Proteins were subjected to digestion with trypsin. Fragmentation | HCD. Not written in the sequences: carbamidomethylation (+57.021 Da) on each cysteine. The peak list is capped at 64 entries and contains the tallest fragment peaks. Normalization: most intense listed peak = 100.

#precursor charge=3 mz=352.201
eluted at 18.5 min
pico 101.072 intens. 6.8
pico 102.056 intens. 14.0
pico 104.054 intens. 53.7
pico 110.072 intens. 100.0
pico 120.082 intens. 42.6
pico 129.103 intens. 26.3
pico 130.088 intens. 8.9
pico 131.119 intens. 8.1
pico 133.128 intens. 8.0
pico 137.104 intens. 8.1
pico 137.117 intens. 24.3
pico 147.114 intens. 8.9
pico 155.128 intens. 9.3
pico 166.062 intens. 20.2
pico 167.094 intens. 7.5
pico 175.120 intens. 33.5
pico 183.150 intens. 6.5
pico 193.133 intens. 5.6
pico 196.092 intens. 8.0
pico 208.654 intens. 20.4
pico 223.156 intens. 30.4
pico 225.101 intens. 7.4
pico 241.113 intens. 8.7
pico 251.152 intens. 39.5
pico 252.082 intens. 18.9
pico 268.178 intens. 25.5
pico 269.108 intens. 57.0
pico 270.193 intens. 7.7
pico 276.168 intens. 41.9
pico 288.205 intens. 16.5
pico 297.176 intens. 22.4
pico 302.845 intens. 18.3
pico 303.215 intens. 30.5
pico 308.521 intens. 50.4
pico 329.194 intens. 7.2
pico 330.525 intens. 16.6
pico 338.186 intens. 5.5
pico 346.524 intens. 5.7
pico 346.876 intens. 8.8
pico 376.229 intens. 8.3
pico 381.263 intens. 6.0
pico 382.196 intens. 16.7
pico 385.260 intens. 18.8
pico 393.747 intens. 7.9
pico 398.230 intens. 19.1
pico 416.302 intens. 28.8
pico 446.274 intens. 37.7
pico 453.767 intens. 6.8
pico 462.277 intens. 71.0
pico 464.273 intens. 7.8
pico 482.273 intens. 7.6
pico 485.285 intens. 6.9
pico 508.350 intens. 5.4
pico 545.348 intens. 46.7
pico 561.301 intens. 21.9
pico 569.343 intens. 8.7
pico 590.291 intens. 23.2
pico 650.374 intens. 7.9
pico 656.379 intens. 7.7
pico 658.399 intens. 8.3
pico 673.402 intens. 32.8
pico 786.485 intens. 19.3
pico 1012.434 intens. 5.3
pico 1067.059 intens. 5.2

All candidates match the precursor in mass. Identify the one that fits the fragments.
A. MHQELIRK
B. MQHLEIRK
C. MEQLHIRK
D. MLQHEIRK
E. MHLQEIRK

Selected: E, MHLQEIRK.

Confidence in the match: 99%
Peaks accounted for: y1 (147.114); y2 (303.215); y3 (416.302); y3²⁺ (208.654); y4 (545.348); y5 (673.402); y6 (786.485); y6²⁺ (393.747); y7²⁺ (462.277); y7³⁺ (308.521); b2 (269.108); b3 (382.196); y1-H2O (129.103); y1-NH3 (130.088); y5-NH3 (656.379); y7-NH3²⁺ (453.767); a2 (241.113); p-NH3³⁺ (346.524); int HL-CO (223.156); int HL (251.152); int IR (270.193); Imm-Q (101.072); Imm-E (102.056); Imm-M (104.054); Imm-H (110.072)